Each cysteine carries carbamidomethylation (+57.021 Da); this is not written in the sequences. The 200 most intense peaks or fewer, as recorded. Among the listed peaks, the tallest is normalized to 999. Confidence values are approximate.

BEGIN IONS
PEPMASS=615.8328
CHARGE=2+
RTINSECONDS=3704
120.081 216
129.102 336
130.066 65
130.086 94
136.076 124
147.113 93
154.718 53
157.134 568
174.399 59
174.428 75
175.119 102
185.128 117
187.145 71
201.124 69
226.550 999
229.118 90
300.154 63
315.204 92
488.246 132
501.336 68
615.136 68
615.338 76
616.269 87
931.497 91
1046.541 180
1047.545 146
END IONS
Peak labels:
y1 +K 147.113
y4 +QIL 501.336
y8 931.497
y9 +D 1046.541
b2 +AL 185.128
b3 +D 300.154
y1-H2O 129.102
y1-NH3 130.086
a2 157.134
y9 isotope 1047.545
First choice: ALDDSDIQILK
P(correct): 0.90
Could also be: none found
Modifications: none; Precursor mass error: +0.6 ppm; Matched intensity: 42%; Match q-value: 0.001; Protein match: 26S proteasome regulatory subunit 7 homolog (FOMPIDRAFT_1039237, S8G6Y1); Precursor neutral mass: 1229.651 Da

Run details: Material from Fomitopsis pinicola was analysed. Cleavage enzyme: trypsin. What were the spectra measured on? Orbitrap Exploris 480.